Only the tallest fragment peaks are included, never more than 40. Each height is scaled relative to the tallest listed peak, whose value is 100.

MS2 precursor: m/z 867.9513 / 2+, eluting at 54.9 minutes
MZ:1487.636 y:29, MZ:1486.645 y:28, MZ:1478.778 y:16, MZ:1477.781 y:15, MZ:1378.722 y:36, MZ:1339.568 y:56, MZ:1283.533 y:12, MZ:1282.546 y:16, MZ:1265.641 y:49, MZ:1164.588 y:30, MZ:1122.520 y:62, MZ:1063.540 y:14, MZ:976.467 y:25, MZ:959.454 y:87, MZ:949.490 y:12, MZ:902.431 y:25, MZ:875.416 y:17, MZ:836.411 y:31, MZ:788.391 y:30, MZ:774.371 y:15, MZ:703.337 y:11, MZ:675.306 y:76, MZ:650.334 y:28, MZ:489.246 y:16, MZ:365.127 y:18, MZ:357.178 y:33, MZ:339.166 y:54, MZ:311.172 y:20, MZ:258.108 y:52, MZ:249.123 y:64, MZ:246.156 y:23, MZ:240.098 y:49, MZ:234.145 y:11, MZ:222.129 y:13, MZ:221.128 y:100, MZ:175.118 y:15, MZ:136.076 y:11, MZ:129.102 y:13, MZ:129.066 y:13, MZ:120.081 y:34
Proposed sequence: EQVLTTNLWSSELSK - very strong, 99%
Molecular formula: C76H123N19O27 | Calculated mass: 1733.8836 Da | Backbone bonds with an ion: 9 of 14
Peaks accounted for:
mz,ion
129.102,y1-H2O
234.145,y2
240.098,b2-H2O
258.108,b2
339.166,b3-H2O
357.178,b3
650.334,y6
836.411,y7
949.490,y8
1063.540,y9
1164.588,y10
1265.641,y11
1378.722,y12
1477.781,y13
1478.778,y13 13C

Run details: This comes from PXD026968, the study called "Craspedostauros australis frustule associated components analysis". The sample analysed here came from Craspedostauros australis. Urea/DTT frustule extract or anion-exchange purified FACs run on 6% SDS-PAGE, bands or gel pieces excised, in-gel trypsin digest; nanoLC C18 (30 or 90 min gradient) on Q Exactive HF, DDA. The protein sample was treated with trypsin for digestion. The instrument was Q Exactive HF.